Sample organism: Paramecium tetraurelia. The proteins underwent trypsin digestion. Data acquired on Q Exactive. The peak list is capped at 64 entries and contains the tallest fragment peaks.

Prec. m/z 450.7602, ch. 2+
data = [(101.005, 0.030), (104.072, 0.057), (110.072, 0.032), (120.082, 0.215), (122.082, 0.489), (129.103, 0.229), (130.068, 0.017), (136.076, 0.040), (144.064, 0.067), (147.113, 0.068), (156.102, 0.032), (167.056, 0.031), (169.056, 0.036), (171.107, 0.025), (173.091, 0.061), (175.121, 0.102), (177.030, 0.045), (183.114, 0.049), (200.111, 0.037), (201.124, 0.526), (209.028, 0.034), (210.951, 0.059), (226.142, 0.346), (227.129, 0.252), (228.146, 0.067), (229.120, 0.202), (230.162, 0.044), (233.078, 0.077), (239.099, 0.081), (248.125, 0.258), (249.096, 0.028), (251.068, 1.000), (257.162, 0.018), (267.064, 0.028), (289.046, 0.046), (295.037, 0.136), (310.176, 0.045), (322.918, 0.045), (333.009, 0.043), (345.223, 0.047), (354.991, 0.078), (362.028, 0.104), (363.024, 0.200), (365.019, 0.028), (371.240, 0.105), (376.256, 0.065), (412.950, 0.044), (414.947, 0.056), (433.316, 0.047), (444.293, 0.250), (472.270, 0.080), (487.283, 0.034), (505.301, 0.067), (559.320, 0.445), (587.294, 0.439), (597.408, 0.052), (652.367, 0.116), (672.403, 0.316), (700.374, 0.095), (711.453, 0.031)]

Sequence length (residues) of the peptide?
Residue count: 8.

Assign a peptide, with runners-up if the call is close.
DLIDVAVR
Certainty: secure
Close rivals: n/a

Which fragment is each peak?
175.121 is y1, 201.124 is a2, 229.120 is b2, 257.162 is y2-NH3, 345.223 is y3, 444.293 is y4, 559.320 is y5, 672.403 is y6
Likely interfering peptide: RAPFDLFETKK (3+, m/z 451.25): 147.113 is y1, 228.146 is b2, 376.256 is y3, 472.270 is b4, 505.301 is y4, 587.294 is b5, 652.367 is y5, 700.374 is b6